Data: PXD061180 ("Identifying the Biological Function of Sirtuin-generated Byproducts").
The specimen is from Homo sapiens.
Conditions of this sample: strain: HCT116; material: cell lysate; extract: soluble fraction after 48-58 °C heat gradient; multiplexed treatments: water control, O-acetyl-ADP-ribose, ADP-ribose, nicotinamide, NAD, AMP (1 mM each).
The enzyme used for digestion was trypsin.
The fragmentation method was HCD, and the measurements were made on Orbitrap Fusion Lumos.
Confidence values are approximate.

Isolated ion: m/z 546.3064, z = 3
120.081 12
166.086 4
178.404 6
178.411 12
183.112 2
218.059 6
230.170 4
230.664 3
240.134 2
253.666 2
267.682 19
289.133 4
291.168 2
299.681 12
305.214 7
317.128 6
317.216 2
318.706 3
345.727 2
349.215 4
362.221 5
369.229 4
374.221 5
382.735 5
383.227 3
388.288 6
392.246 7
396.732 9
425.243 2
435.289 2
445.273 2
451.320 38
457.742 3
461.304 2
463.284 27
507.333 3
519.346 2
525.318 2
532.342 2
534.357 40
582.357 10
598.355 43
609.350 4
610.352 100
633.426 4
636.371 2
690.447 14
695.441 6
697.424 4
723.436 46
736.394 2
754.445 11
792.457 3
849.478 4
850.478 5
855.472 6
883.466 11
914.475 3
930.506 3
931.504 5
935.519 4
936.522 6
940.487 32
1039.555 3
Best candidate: [TMTpro]-SAFLC[Carbamidomethyl]GVM[Oxidation]K[TMTpro] 99%
Mods: a TMTpro tag on the N-terminus, carbamidomethylation on C5, oxidation on M8 and a TMTpro tag on K9
Elemental formula: C60[13C]14H123N13[15N]4O19S2
Calculated monoisotopic mass: 1635.8974 Da
Share of listed intensity explained: 79%
Cleavages seen: 8 of 8
Neutral mass: 1635.897 Da
Stretches of unproven order: none
Interpreted peaks: 120.081 immonium F; 218.059 int(C[Carbamidomethyl]G); 267.682 y2-CH4SO++; 291.168 y2-NH3++; 299.681 y2++; 305.214 intact tag; 317.128 int(C[Carbamidomethyl]GV); 317.216 y3-CH4SO++; 349.215 y3++; 392.246 b1; 435.289 a2; 445.273 b2-H2O; 451.320 y1; 457.742 y5++; 463.284 b2; 534.357 y2-CH4SO; 582.357 a3; 598.355 y2; 610.352 b3; 633.426 y3-CH4SO; 690.447 y4-CH4SO; 695.441 a4; 697.424 y3; 723.436 b4; 754.445 y4; 850.478 y5-CH4SO; 855.472 a5; 883.466 b5; 914.475 y5; 940.487 b6; 1039.555 b7